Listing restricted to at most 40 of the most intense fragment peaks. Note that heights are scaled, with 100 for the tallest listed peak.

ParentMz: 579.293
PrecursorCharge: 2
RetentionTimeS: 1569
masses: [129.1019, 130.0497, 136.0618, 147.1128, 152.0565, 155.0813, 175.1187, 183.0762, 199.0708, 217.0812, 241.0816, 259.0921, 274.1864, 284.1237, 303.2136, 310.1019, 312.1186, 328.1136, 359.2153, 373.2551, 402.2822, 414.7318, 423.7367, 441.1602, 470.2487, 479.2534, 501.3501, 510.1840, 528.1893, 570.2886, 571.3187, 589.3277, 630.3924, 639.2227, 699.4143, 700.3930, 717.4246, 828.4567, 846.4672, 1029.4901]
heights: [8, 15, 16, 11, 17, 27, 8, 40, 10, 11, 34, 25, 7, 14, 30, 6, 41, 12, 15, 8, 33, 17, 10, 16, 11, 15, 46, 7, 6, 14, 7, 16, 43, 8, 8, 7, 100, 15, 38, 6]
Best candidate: [-17.0265]-QAEESEVVRK
Estimated probability: 99%
Mods: cyclisation to pyroglutamate on the N-terminus; Monoisotopic mass: 1156.5724 Da; Cleavages seen: 8 of 9; Source protein: Transcription termination/antitermination protein NusA (nusA, Q1LLR5); Species: Cupriavidus metallidurans; Residues the ladder does not order: Q1-A2
Annotation: 129.1019 [y1-H2O]; 147.1128 [y1]; 155.0813 [a2]; 183.0762 [b2]; 199.0708 [internal ES-H2O]; 217.0812 [internal ES]; 241.0816 [internal EE-H2O]; 259.0921 [internal EE]; 284.1237 [a3]; 303.2136 [y2]; 312.1186 [b3]; 359.2153 [y6^2]; 402.2822 [y3]; 414.7318 [y7-H2O^2]; 423.7367 [y7^2]; 441.1602 [b4]; 479.2534 [y8-H2O^2]; 501.3501 [y4]; 510.1840 [b5-H2O]; 528.1893 [b5]; 570.2886 [prec-H2O^2]; 630.3924 [y5]; 639.2227 [b6-H2O]; 699.4143 [y6-H2O]; 700.3930 [y6-NH3]; 717.4246 [y6]; 828.4567 [y7-H2O]; 846.4672 [y7]

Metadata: Source organism: Cupriavidus metallidurans CH34. Experimental condition: medium: Tris-buffered mineral salt medium with sodium gluconate. The digesting enzyme was trypsin. Acquisition details: instrument Orbitrap Exploris 480, fragmentation HCD.